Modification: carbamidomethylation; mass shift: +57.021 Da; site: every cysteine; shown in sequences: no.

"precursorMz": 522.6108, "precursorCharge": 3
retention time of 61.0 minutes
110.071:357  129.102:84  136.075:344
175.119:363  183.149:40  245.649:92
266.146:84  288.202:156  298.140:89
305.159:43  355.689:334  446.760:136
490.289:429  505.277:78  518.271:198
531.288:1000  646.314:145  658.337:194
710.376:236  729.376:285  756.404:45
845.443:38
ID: RPVHYGPIDPATSR
Match probability: 90%
Lower-ranked matches: none in contention
Modifications: none; Chemical formula: C69H108N22O20; Backbone bonds with an ion: 5 of 13; Organism: Pseudomonas putida; Stretches of unproven order: R1-H4, Y5-G6, P7-I8, P10-S13
Explained peaks:
110.071  imm(H)
136.075  imm(Y)
175.119  y1
245.649  b4++
266.146  y5++
355.689  b6++
490.289  b4
518.271  b9++
531.288  y5
646.314  y6
710.376  b6

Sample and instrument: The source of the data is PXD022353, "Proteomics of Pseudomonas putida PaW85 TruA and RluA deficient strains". Sampled organism(s): Pseudomonas putida KT2440. The protease here was trypsin. Source instrument: LTQ Orbitrap XL.